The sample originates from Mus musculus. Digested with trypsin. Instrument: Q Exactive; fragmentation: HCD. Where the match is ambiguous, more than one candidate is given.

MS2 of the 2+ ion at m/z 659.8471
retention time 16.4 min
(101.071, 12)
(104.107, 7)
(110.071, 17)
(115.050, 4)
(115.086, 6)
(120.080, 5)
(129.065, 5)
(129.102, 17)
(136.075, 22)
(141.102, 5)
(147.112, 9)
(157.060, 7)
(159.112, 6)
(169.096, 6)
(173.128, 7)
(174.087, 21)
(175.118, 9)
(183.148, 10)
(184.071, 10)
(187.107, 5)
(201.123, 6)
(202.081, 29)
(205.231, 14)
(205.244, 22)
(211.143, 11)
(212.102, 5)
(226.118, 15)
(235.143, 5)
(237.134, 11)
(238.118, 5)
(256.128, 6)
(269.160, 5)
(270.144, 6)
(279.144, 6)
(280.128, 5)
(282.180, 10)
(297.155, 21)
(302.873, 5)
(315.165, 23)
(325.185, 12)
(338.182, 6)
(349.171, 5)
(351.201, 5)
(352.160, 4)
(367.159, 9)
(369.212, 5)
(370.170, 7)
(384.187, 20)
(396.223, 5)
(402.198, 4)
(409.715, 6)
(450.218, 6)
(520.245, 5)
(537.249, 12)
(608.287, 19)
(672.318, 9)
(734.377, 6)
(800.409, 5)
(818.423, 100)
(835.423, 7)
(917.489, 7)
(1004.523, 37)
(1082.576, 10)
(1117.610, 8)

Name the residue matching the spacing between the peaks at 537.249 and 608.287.
A residue mass of 71.037, that of alanine (A), matches the observed gap of 71.038.

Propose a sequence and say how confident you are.
NSISVPIASTSDK
Conf.: 0.99

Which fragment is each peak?
- 147.112: y1 +K
- 349.171: y3 +SD
- 450.218: y4 +T
- 537.249: y5 +S
- 608.287: y6 +A
- 818.423: y8 +PI
- 409.715: y8++
- 917.489: y9 +V
- 1004.523: y10 +S
- 1117.610: y11 +I
- 202.081: b2 +NS
- 315.165: b3 +I
- 402.198: b4 +S
- 129.102: y1-H2O
- 800.409: y8-H2O
- 184.071: b2-H2O
- 297.155: b3-H2O
- 384.187: b4-H2O
- 174.087: a2
- 159.112: SV-CO internal
- 169.096: SV-H2O internal
- 173.128: SI-CO internal
- 183.148: PI-CO internal
- 187.107: SV internal
- 201.123: SI internal
- 211.143: PI internal
- 282.180: PIA internal
- 369.212: PIAS internal